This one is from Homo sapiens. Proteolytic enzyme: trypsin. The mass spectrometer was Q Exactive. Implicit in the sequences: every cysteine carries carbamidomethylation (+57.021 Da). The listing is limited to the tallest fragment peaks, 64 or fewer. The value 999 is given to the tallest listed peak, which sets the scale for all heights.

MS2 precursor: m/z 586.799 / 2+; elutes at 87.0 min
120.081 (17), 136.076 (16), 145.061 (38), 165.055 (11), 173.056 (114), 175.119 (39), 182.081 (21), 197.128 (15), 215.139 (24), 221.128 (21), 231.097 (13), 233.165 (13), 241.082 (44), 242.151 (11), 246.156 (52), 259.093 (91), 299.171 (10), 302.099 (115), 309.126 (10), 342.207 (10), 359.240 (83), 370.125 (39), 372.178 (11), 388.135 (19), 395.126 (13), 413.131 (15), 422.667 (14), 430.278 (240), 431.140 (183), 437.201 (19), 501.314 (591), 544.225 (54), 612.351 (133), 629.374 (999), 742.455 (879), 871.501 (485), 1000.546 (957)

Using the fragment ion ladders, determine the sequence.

Neutral mass 1171.583 Da (precursor m/z 586.799, 2+).

y series, C-terminal end first, starting from the mass of water plus a proton (19.018):
y1 175.119: +156.101 = R
y2 246.156: +71.037 = A
y3 359.240: +113.084 = L/I
y4 430.278: +71.038 = A
y5 501.314: +71.036 = A
y6 629.374: +128.060 = Q
y7 742.455: +113.081 = L/I
y8 871.501: +129.046 = E
y9 1000.546: +129.045 = E
Whole peptide (MH+) minus the last y ion: 172.04 = a gap (could be D + G, in either order)

Series: b; read from: N-terminus; start: a proton (1.007):
b? 173.056: +172.049 = a gap (could be D + G, in either order)
b? 302.099: +129.043 = E
b? 431.140: +129.041 = E
b? 544.225: +113.085 = L/I

These steps get as far as <gap 172.049>EELQAALAR, leaving the gaps open. Each L may be isoleucine.

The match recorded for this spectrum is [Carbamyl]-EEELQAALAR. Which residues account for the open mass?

Gap 172.049 -> [Carbamyl]-E (172.048)
Calculated mass 1171.583 Da; observed 1171.583 Da.

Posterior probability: 90%
Fragment assignments:
145.061 a_1
173.056 b_1
175.119 y_1
231.097 EE-CO internal
241.082 EE-H2O internal
242.151 LQ internal
246.156 y_2
259.093 EE internal
302.099 b_2
359.240 y_3
372.178 EEL internal
413.131 b_3-H2O
430.278 y_4
431.140 b_3
501.314 y_5
544.225 b_4
612.351 y_6-NH3
629.374 y_6
742.455 y_7
871.501 y_8
1000.546 y_9